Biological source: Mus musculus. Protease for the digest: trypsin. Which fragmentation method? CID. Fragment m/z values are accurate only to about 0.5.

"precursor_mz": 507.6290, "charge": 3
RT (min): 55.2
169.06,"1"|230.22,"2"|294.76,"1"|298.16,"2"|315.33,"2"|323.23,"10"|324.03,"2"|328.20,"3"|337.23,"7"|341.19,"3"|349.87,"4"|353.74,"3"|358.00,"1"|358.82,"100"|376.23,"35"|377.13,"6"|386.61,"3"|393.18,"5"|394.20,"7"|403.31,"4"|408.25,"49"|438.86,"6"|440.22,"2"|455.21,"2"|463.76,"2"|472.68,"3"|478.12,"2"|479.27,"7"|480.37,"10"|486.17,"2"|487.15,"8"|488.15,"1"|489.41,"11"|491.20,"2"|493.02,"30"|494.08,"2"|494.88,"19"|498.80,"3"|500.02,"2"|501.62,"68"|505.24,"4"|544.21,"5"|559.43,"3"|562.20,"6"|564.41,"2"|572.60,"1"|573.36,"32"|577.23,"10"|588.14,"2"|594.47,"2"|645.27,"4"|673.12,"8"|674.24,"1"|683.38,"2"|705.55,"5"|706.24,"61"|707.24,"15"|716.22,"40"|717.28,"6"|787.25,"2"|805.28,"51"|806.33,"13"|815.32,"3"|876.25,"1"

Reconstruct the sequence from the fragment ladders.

Precursor m/z 507.6290, charge 3+, neutral mass 1519.865 Da.

y ladder (C-terminus first), start = water + proton (19.018):
y1 376.23: +357.21 = K(+229.16)
y2 505.24: +129.01 = E
y3 562.20: +56.96 = G
y ion 645.27: +83.07 = an unread stretch
y ion 716.22: +70.95 = A
y ion 815.32: +99.10 = V
The last y ion falls 705.55 short of MH+, which corresponds to an unread stretch

b ladder, starting at 1.007 for a proton, read from the N-terminus:
b1 393.18: +392.17 = Y with the terminal +229.16
b3 577.23: +184.05 = a gap (could be A + L/I, or P + S, in either order)
b4 706.24: +129.01 = E
b5 805.28: +99.04 = V

Sequence with mass gaps: [TMT6plex]-Y<184.05>EVA<83.07>GEK[TMT6plex].

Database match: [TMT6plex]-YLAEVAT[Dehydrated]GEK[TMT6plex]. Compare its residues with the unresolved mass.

- LA: calculated 184.121, observed 184.05
- T[Dehydrated]: calculated 83.037, observed 83.07
The whole peptide comes to 1519.865 Da, against 1519.865 measured.

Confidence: 85%
Peak annotations: 376.23 -> y1, 505.24 -> y2, 562.20 -> y3, 645.27 -> y4, 323.23 -> y4(2+), 716.22 -> y5, 358.82 -> y5(2+), 815.32 -> y6, 408.25 -> y6(2+), 472.68 -> y7(2+), 393.18 -> b1, 577.23 -> b3, 706.24 -> b4, 805.28 -> b5, 480.37 -> b7(2+), 573.36 -> b9(2+), 487.15 -> y2-H2O, 544.21 -> y3-H2O, 394.20 -> b5-H2O(2+), 501.62 -> p-H2O(3+), 377.13 -> y1 iso1, 707.24 -> b4 iso1, 717.28 -> y5 iso1, 806.33 -> b5 iso1